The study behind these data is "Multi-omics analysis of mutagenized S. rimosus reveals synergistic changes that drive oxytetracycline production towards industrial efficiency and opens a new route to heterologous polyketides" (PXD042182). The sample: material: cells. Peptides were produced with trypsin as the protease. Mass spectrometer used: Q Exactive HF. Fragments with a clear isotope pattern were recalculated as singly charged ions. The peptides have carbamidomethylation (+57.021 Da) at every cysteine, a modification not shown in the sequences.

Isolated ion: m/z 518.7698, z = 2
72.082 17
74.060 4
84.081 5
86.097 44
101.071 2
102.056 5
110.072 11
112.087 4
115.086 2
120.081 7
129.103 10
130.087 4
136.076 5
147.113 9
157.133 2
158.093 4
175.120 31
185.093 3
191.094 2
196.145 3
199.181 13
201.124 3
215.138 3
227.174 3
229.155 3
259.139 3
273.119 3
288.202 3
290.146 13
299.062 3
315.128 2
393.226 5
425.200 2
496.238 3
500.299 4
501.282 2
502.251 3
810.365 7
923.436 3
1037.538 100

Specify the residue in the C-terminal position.
Lysine [K].

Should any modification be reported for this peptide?
No modification to report.

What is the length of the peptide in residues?
The peptide has 9 residues.

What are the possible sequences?
1) LLDQAAYDK (near certain)

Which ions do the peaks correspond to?
Imm-L/I at 86.097 | a2+ at 199.181 | y1-H2O+ at 129.103 | y1+ at 147.113 | y7+ at 810.365 | Imm-K-NH3 at 84.081 | Imm-Y at 136.076 | y1-NH3+ at 130.087 | b2+ at 227.174 | y8+ at 923.436 | y4+ at 496.238 | DQA internal at 315.128 | y3+ at 425.200 | Imm-Q at 101.071

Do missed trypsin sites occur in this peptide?
Missed cleavages: none.

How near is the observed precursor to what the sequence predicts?
The theoretical m/z is 518.7691, which gives an error of +1.3 ppm.